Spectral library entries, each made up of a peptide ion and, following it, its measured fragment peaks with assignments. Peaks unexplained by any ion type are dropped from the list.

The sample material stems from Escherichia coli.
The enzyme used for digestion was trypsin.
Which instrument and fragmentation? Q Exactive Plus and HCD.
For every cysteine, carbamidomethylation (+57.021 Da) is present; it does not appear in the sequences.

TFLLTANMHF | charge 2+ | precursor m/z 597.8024
86.097 31 immonium L/I
110.071 9 immonium H
120.081 25 immonium F
199.181 9 internal LL-CO
221.128 100 a2
227.176 4 internal LL
233.165 3 internal FL-CO
249.123 57 b2
261.160 2 internal FL
269.107 2 internal MH
285.134 3 y2-H2O
303.145 23 y2
362.208 16 b3
408.199 1 y7-H2O^2+
434.186 4 y3
464.739 1 y8-H2O^2+
548.225 4 y4
619.265 8 y5
702.302 2 y6-H2O
720.313 23 y6
815.384 3 y7-H2O
833.397 18 y7
928.466 2 y8-H2O
946.481 18 y8
Posterior probability: 0.99

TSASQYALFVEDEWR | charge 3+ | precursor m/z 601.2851
136.076 25 immonium Y
157.133 9 internal AL-CO
159.091 51 immonium W
161.092 10 a2
171.077 14 b2-H2O
175.119 32 y1
185.128 12 internal AL
189.087 9 b2
201.124 12 internal VE-CO
216.098 9 internal SQ
219.149 21 internal FV-CO
229.119 9 internal VE
242.114 8 b3-H2O
247.145 7 internal FV
261.160 8 internal LF
361.198 47 y2
475.218 10 b5
490.241 27 y3
605.266 39 y4
638.282 11 b6
691.300 15 b7-H2O
709.313 15 b7
716.304 11 y5-H2O
734.310 100 y5
804.389 15 b8-H2O
822.408 11 b8
833.377 68 y6
980.446 53 y7
1093.534 19 y8
Posterior probability: 0.99

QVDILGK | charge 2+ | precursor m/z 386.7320
72.082 13 immonium V
84.045 6 immonium Q-NH3
84.081 7 immonium K-NH3
86.097 100 immonium L/I
101.071 1 a1
129.102 11 y1-H2O
130.086 6 y1-NH3
147.113 5 y1
186.124 7 y2-H2O
204.134 4 y2
228.135 8 b2
343.160 4 b3
378.225 4 parent-NH3^2+
456.254 1 b4
Posterior probability: 0.95